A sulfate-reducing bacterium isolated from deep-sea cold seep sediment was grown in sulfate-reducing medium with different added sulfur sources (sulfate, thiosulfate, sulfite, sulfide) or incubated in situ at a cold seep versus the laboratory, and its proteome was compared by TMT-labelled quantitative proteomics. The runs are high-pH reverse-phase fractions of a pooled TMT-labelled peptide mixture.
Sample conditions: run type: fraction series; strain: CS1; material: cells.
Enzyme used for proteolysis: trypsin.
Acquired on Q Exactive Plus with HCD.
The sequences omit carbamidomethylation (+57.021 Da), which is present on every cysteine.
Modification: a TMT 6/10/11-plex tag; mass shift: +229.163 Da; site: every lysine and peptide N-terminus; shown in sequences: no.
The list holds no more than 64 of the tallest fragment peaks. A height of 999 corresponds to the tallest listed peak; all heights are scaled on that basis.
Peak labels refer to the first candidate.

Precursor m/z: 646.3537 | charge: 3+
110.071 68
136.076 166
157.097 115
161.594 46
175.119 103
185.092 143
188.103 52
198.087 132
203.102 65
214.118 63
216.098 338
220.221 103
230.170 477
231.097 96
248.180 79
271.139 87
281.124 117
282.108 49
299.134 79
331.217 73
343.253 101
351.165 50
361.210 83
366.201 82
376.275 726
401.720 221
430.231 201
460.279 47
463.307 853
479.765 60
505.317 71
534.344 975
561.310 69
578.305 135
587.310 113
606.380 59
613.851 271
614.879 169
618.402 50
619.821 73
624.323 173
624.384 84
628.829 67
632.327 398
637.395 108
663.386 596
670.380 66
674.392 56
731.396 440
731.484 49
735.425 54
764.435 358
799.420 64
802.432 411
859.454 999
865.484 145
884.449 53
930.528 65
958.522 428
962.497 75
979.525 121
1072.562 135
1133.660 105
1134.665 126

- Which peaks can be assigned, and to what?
  157.097  internal VG
185.092  internal TT-H2O
188.103  internal NT-CO
198.087  internal NT-H2O
203.102  internal TT
214.118  internal VN
216.098  internal NT
230.170  cleaved tag
231.097  internal TE
271.139  internal GVN
361.210  b1
376.275  y1
460.279  b2
463.307  y2
534.344  y3
632.327  b4
663.386  y4
731.396  b5
764.435  y5
802.432  b6
859.454  b7
865.484  y6
930.528  a8
958.522  b8
962.497  y7-NH3
979.525  y7
1072.562  b9

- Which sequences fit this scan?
    MVGDVAGVNTTEASK	99%

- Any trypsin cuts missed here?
  The peptide contains none.